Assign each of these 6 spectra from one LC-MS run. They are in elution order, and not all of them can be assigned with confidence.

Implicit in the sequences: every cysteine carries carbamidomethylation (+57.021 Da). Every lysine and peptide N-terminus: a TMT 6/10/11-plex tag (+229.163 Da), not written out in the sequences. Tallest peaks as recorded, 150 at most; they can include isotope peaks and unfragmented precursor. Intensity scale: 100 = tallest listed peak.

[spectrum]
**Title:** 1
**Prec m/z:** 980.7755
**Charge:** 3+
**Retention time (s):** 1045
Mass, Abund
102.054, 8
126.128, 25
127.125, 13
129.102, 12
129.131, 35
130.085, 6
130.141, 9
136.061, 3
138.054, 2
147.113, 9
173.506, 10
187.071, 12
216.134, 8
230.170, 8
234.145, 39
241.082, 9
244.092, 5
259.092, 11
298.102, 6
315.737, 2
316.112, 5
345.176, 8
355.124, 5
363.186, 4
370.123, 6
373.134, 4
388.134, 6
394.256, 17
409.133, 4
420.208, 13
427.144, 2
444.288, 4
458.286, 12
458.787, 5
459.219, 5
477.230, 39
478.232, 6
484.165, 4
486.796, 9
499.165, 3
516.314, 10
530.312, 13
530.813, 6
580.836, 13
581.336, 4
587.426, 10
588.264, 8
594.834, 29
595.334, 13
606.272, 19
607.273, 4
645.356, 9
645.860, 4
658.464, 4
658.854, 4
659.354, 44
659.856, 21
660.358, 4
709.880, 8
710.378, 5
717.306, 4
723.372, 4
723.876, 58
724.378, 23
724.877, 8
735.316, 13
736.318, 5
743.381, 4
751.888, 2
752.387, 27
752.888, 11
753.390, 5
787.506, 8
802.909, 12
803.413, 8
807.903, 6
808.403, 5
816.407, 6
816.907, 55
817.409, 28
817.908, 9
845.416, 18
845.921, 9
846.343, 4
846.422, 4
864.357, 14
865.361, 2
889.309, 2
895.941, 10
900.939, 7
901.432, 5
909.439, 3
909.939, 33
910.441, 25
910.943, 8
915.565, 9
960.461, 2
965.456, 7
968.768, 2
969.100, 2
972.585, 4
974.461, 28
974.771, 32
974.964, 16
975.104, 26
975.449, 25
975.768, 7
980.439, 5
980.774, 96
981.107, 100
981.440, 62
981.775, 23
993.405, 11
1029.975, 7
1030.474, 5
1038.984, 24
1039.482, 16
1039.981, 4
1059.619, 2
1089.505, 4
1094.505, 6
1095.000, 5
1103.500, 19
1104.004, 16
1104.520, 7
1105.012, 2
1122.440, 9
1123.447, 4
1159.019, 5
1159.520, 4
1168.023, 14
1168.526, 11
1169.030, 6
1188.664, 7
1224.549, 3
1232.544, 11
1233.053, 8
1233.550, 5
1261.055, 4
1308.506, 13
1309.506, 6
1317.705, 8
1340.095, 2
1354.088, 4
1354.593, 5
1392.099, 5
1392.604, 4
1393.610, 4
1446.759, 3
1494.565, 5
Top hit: not identified

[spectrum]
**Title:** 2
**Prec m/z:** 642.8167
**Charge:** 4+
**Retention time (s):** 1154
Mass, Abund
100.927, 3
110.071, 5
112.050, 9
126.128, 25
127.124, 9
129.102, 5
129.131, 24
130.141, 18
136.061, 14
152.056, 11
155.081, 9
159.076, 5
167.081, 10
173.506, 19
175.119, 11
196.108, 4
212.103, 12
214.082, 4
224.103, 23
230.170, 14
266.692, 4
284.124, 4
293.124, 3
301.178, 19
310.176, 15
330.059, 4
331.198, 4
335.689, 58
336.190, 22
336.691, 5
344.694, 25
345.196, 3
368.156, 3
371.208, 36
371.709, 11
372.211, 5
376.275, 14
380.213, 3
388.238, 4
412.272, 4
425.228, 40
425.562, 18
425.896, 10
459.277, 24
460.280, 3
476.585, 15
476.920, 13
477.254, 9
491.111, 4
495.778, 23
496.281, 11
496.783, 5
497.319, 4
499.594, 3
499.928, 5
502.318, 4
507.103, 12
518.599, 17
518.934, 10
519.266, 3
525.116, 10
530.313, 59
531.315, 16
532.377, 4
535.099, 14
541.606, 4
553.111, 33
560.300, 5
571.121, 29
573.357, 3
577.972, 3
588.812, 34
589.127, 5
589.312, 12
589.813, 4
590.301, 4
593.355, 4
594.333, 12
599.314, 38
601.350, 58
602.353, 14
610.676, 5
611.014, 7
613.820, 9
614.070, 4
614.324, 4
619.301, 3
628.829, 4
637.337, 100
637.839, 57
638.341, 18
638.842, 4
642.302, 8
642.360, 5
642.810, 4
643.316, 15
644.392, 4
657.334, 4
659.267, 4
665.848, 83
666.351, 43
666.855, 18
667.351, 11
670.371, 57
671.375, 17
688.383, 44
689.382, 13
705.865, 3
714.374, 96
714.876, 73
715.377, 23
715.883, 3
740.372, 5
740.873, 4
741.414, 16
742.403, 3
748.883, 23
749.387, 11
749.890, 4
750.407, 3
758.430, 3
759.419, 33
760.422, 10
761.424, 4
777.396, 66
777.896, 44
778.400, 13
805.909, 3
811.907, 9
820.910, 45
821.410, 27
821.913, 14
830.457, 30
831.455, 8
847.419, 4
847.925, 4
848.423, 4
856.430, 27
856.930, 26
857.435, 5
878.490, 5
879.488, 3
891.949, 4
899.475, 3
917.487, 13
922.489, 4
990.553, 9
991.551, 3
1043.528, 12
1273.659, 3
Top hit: SAAAASAASGS[+79.9663]PGPGEGSAGGEKR (99%)
Modifications: phosphorylation on S11
Chemical formula: C96[13C]8H173N30[15N]2O41P
Calculated mass: 2567.2383 Da
Matched intensity: 71%
Source protein: Transcription intermediary factor 1-beta (TRIM28, Q13263)
Assigned peaks: y1 (175.119), y2 (532.377), y2(2+) (266.692), y8 (990.553), y8(2+) (495.778), y9(2+) (560.300), y10(2+) (588.812), y11 (1273.659), y11(2+) (637.337), y11(3+) (425.228), y12(2+) (665.848), y13(2+) (714.374), y13(3+) (476.585), b2 (388.238), b3 (459.277), b4 (530.313), b5 (601.350), b6 (688.383), b7 (759.419), b8 (830.457), b9 (917.487), y5-NH3 (758.430), y11-NH3(2+) (628.829), y12-NH3(2+) (657.334), y13-NH3(2+) (705.865), y14-H3PO4(2+) (748.883), y15-H3PO4(2+) (777.396), y16-H3PO4(2+) (820.910), y17-H3PO4(2+) (856.430), y18-H3PO4(2+) (891.949), b6-H2O (670.371), b7-H2O (741.414), b9-H2O (899.475), b11-H3PO4 (1043.528), a4 (502.318), a5 (573.357), PG internal (155.081), AS internal (159.076), GPG internal (212.103), PGE internal (284.124), intact tag (230.170), reporter (126.128), reporter (127.124), reporter (129.131), reporter (130.141), y11(3+) isotope (425.562), y11(3+) 2nd isotope (425.896), b3 isotope (460.280), y13(3+) isotope (476.920), y13(3+) 2nd isotope (477.254), y8(2+) isotope (496.281), y8(2+) 2nd isotope (496.783), b4 isotope (531.315), y10(2+) isotope (589.312), y10(2+) 2nd isotope (589.813), b5 isotope (602.353), y11(2+) isotope (637.839), y11(2+) 2nd isotope (638.341), y11(2+) 3rd isotope (638.842), y12(2+) isotope (666.351), y12(2+) 2nd isotope (666.855), y12(2+) 3rd isotope (667.351), b6-H2O isotope (671.375), b6 isotope (689.382), y13(2+) isotope (714.876), y13(2+) 2nd isotope (715.377), y13(2+) 3rd isotope (715.883), y14-H3PO4(2+) isotope (749.387), y14-H3PO4(2+) 2nd isotope (749.890), b7 isotope (760.422), b7 2nd isotope (761.424), y15-H3PO4(2+) isotope (777.896), y15-H3PO4(2+) 2nd isotope (778.400), y16-H3PO4(2+) isotope (821.410), y16-H3PO4(2+) 2nd isotope (821.913), b8 isotope (831.455), y17-H3PO4(2+) isotope (856.930), y17-H3PO4(2+) 2nd isotope (857.435), y8 isotope (991.551)

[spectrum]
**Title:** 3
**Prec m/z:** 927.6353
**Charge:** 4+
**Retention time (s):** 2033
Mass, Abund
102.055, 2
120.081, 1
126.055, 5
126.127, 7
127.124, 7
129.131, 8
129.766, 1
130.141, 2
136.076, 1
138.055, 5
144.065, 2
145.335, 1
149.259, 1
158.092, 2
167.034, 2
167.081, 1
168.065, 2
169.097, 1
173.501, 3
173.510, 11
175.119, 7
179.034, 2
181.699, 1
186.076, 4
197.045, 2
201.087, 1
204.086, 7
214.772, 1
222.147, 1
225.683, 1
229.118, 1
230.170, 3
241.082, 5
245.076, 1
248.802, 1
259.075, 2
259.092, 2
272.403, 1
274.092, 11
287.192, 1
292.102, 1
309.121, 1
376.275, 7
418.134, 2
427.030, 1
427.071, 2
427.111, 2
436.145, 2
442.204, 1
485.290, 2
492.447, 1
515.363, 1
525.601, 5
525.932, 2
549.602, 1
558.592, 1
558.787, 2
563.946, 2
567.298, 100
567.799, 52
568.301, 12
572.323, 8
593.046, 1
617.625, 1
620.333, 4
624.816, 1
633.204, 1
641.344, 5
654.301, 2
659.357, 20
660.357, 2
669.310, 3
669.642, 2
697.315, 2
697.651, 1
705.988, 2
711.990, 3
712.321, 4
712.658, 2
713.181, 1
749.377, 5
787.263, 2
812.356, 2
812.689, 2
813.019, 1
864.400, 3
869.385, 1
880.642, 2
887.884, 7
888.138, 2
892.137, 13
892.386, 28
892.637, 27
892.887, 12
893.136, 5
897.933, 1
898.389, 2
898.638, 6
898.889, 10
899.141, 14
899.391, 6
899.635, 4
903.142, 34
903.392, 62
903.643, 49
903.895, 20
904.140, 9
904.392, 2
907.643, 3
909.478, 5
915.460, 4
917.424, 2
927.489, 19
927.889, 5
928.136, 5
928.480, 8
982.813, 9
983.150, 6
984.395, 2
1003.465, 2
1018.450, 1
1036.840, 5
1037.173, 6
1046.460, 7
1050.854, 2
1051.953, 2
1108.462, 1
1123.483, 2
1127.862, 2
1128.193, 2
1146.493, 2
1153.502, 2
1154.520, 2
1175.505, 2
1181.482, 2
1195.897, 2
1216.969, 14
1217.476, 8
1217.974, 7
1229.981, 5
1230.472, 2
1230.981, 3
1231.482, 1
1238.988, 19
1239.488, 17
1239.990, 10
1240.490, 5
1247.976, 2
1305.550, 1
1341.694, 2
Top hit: GPTSSPCEEEGDEGEEDRTS[+79.9663]DLRDEASSVTR with an M+1 precursor (55%) or GPTSSPCEEEGDEGEEDRT[+79.9663]SDLRDEASSVTR with an M+1 precursor (35%)
These differ only in where the modification sits.
Source protein: Zinc finger CCCH domain-containing protein 18 (ZC3H18, Q86VM9)
Assigned peaks, assuming the first: y1 (175.119), y6 (620.333), y7 (749.377), y8 (864.400), y10(2+) (567.298), y11(2+) (624.816), y18(2+) (1051.953), y25(3+) (984.395), y29(3+) (1108.462), b1 (287.192), b3 (485.290), b4 (572.323), b5 (659.357), b19(2+) (1146.493), b20(2+) (1229.981), y1-NH3 (158.092), y9-NH3 (1003.465), y10-NH3(2+) (558.787), y21-H3PO4(2+) (1153.502), b5-H2O (641.344), imm(E) (102.055), intact tag (230.170), reporter (126.127), reporter (127.124), reporter (129.131), reporter (130.141), y10(2+) isotope (567.799), y10(2+) 2nd isotope (568.301), b5 isotope (660.357), b20(2+) isotope (1230.472), b20(2+) 2nd isotope (1230.981), b20(2+) 3rd isotope (1231.482)

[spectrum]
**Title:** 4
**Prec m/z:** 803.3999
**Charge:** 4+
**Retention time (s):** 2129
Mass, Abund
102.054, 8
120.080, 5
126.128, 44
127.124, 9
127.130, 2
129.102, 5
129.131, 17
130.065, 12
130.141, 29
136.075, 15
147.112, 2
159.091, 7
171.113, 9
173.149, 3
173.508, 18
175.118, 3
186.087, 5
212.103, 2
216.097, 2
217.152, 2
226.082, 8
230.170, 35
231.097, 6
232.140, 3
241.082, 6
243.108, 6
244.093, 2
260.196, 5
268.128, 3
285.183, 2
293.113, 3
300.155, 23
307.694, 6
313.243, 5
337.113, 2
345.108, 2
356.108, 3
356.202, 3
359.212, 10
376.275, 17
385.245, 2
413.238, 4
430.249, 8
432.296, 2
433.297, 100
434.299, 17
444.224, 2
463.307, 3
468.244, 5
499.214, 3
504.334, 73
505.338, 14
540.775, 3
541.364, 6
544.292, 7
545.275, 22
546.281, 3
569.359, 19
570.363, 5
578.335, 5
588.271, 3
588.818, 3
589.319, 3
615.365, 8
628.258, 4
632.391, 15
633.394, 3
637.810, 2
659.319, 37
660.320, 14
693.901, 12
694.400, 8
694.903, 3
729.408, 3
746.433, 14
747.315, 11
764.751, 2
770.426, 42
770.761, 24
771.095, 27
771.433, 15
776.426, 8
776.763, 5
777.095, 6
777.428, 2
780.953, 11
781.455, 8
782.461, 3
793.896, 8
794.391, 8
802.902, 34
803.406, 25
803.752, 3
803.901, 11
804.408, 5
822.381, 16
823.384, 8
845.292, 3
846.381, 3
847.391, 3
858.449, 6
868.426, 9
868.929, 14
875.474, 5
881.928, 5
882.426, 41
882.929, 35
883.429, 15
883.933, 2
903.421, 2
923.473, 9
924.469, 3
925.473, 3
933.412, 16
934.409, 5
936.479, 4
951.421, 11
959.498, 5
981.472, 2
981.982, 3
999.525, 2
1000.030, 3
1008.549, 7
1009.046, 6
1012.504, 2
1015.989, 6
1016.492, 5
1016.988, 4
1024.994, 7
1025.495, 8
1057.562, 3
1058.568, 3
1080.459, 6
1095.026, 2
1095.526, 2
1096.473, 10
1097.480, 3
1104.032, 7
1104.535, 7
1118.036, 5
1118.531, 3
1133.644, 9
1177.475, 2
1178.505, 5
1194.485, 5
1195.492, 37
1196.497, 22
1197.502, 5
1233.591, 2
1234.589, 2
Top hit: EAN[+0.9840]NYEEDPNKPTSWTENQAGK (60%) or EANN[+0.9840]YEEDPNKPTSWTENQAGK (40%)
These differ only in where the modification sits.
Source protein: Secretogranin-3 (SCG3, Q8WXD2)
Assigned peaks, assuming the first: y1 (376.275), y2 (433.297), y2(2+) (217.152), y3 (504.334), y4 (632.391), y5 (746.433), y6 (875.474), y14(2+) (1008.549), b1 (359.212), b2 (430.249), b3 (545.275), b4 (659.319), b5 (822.381), b6 (951.421), b7 (1080.459), b8 (1195.492), b11(2+) (882.426), b13(2+) (981.472), b14(2+) (1024.994), b15(2+) (1118.036), y4-NH3 (615.365), y5-NH3 (729.408), y6-NH3 (858.449), y7-NH3 (959.498), b6-H2O (933.412), b8-H2O (1177.475), b14-H2O(2+) (1015.989), a5 (794.391), PN internal (212.103), EN-CO internal (216.097), EN-H2O internal (226.082), TE internal (231.097), NQ internal (243.108), EN internal (244.093), YE internal (293.113), PNK internal (569.359), imm(E) (102.054), imm(Y) (136.075), imm(W) (159.091), intact tag (230.170), reporter (126.128), reporter (127.124), reporter (127.130), reporter (129.131), reporter (130.141), y2 isotope (434.299), y3 isotope (505.338), b3 isotope (546.281), PNK internal isotope (570.363), y4 isotope (633.394), b4 isotope (660.320), b5 isotope (823.384), b11(2+) isotope (882.929), b11(2+) 2nd isotope (883.429), b11(2+) 3rd isotope (883.933), b6-H2O isotope (934.409), b13(2+) isotope (981.982), y14(2+) isotope (1009.046), b14-H2O(2+) isotope (1016.492), b14-H2O(2+) 2nd isotope (1016.988), b14(2+) isotope (1025.495), b15(2+) isotope (1118.531), b8 isotope (1196.497), b8 2nd isotope (1197.502)

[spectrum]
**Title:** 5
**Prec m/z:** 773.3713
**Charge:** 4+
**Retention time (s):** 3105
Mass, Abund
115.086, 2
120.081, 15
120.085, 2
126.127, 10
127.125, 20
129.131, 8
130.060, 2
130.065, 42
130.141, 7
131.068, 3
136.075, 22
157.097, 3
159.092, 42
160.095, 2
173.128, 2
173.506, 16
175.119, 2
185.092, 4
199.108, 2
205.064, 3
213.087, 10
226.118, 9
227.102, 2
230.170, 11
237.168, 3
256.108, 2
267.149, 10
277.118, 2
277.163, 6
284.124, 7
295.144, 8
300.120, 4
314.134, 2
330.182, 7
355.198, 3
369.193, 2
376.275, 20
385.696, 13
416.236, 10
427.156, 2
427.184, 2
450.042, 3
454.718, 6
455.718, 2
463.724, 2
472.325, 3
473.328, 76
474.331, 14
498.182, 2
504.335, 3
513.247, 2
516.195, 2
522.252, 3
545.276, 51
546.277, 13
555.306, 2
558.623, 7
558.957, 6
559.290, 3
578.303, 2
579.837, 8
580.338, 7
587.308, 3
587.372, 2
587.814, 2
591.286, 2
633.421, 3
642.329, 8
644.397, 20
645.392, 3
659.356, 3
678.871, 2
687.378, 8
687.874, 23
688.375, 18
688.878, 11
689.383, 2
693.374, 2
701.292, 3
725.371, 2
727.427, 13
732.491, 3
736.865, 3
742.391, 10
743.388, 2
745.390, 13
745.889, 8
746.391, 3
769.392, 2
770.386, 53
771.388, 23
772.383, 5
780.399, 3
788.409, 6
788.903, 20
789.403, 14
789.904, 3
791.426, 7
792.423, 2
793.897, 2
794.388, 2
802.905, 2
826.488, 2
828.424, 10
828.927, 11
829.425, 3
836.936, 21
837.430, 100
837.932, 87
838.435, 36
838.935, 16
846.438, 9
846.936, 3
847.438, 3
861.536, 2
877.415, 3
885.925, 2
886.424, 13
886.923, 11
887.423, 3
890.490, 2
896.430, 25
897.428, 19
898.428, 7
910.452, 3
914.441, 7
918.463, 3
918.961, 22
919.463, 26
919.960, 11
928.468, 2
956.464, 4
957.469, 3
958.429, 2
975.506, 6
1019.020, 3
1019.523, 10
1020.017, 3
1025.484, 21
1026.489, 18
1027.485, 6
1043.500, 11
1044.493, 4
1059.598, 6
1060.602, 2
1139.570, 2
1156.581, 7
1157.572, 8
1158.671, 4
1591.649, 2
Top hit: ADEPQWSLYPSDSQ[+0.9840]VS[+79.9663]EEVKTR (90%)
Modifications: deamidation on Q14 and phosphorylation on S16
Chemical formula: C126[13C]8H207N30[15N]2O49P
Calculated mass: 3089.4636 Da
Matched intensity: 61%
Source protein: Secretogranin-1 (CHGB, P05060)
Assigned peaks: y1 (175.119), y3 (633.421), y4 (732.491), y5 (861.536), y7 (1157.572), y10(2+) (736.865), y13(2+) (886.424), y13(3+) (591.286), b2 (416.236), b3 (545.276), b4 (642.329), b5 (770.386), b6 (956.464), b7 (1043.500), b8 (1156.581), y7-H3PO4 (1059.598), y8-H3PO4 (1158.671), y8-H3PO4(2+) (579.837), y10-H3PO4(2+) (687.874), y11-H3PO4(2+) (745.390), y12-H3PO4(2+) (788.903), y13-H3PO4(2+) (837.430), y13-H2O(2+) (877.415), y14-H3PO4(2+) (918.961), y15-H3PO4(2+) (975.506), y16-H3PO4(2+) (1019.020), b7-H2O (1025.484), a5 (742.391), a6 (928.468), PS-CO internal (157.097), PS internal (185.092), EP-CO internal (199.108), PQ internal (226.118), EP internal (227.102), PSD internal (300.120), PSDSQ[+0.9840] internal (516.195), imm(Y) (136.075), imm(W) (159.092), intact tag (230.170), reporter (126.127), reporter (127.125), reporter (129.131), reporter (130.141), imm(W) isotope (160.095), b3 isotope (546.277), y8-H3PO4(2+) isotope (580.338), y10-H3PO4(2+) isotope (688.375), y10-H3PO4(2+) 2nd isotope (688.878), y10-H3PO4(2+) 3rd isotope (689.383), a5 isotope (743.388), y11-H3PO4(2+) isotope (745.889), y11-H3PO4(2+) 2nd isotope (746.391), b5 isotope (771.388), y12-H3PO4(2+) isotope (789.403), y12-H3PO4(2+) 2nd isotope (789.904), y13-H3PO4(2+) isotope (837.932), y13-H3PO4(2+) 2nd isotope (838.435), y13-H3PO4(2+) 3rd isotope (838.935), y13(2+) isotope (886.923), y13(2+) 2nd isotope (887.423), y14-H3PO4(2+) isotope (919.463), y14-H3PO4(2+) 2nd isotope (919.960), b6 isotope (957.469), b7-H2O isotope (1026.489), b7-H2O 2nd isotope (1027.485), y7-H3PO4 isotope (1060.602)

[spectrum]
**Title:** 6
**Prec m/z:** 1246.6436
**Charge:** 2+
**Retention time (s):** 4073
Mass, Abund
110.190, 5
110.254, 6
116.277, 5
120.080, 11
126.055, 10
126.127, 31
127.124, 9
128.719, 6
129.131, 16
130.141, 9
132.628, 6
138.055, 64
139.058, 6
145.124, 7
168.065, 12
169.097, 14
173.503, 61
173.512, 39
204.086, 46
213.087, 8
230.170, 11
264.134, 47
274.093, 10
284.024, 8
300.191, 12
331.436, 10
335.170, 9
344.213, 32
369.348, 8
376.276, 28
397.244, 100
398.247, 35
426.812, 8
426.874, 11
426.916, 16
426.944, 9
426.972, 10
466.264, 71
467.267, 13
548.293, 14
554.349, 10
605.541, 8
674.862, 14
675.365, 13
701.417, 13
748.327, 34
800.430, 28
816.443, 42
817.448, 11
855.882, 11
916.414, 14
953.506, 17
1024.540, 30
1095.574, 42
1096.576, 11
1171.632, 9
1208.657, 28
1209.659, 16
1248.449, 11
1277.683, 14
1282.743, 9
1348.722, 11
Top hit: NPLFDHAALSAPLPAPSS[+79.9663]PPAL (95%)
Modifications: phosphorylation on S18
Chemical formula: C109[13C]4H176N26[15N]O34P
Calculated mass: 2491.2715 Da
Matched intensity: 56%
Source protein: Neural proliferation differentiation and control protein 1 (NPDC1, Q9NQX5)
Assigned peaks: y3 (300.191), y4 (397.244), y7 (748.327), y9 (916.414), b1 (344.213), b3 (554.349), b4 (701.417), b5 (816.443), b6 (953.506), b7 (1024.540), b8 (1095.574), b9 (1208.657), y5-H3PO4 (466.264), b10-H2O (1277.683), b11-H2O (1348.722), b11-H2O(2+) (674.862), AP internal (169.097), imm(F) (120.080), intact tag (230.170), reporter (126.127), reporter (127.124), reporter (129.131), reporter (130.141), y4 isotope (398.247), y5-H3PO4 isotope (467.267), b11-H2O(2+) isotope (675.365), b5 isotope (817.448), b8 isotope (1096.576), b9 isotope (1209.659)

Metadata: The sample analysed here came from Homo sapiens. SDS lysis of frozen tumour tissue, pooling per subgroup, trypsin digestion, TMT 4-plex labelling, basic pH RP fractionation into 12 fractions, TiO2 phosphopeptide enrichment; nanoLC-MS/MS on Orbitrap Fusion/Velos, HCD, data-dependent. Experimental condition: material: pituitary tumour tissue; clinical group: non-functioning pituitary tumour; extract: TiO2 phosphopeptide enrichment; tmt channels: non-invasive/non-recurrent (126), invasive (127, 129), recurrent (130); fraction: bRPLC fraction 10. Proteolysis: trypsin. Tandem mass spectra were obtained by HCD.